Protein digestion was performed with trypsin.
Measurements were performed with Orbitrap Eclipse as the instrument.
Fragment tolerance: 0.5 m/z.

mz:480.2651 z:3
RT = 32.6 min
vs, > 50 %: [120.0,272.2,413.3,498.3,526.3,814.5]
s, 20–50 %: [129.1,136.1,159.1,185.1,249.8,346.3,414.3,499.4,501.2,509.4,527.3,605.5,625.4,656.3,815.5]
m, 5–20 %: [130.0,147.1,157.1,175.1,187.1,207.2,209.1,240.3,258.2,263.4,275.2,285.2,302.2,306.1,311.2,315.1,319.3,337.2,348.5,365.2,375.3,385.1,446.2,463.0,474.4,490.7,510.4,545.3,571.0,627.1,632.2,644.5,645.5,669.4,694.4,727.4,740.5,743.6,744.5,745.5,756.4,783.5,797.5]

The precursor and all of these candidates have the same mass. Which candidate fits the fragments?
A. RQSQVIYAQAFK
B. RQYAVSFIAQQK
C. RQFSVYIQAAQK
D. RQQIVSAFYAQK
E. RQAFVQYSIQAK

D fits best.

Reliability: 99%
Interpreted peaks:
mz,ion
120.0,imm F
129.1,a1 or y1-H2O
136.1,imm Y
147.1,y1
207.2,b3 2+
258.2,y2-NH3
275.2,y2
285.2,b2
346.3,y3
413.3,b3
414.3,b3 isotope
474.4,prec-H2O 3+
509.4,y4
510.4,y4 isotope
526.3,b4
527.3,b4 isotope
625.4,b5
656.3,y5
727.4,y6
783.5,b7
814.5,y7
815.5,y7 isotope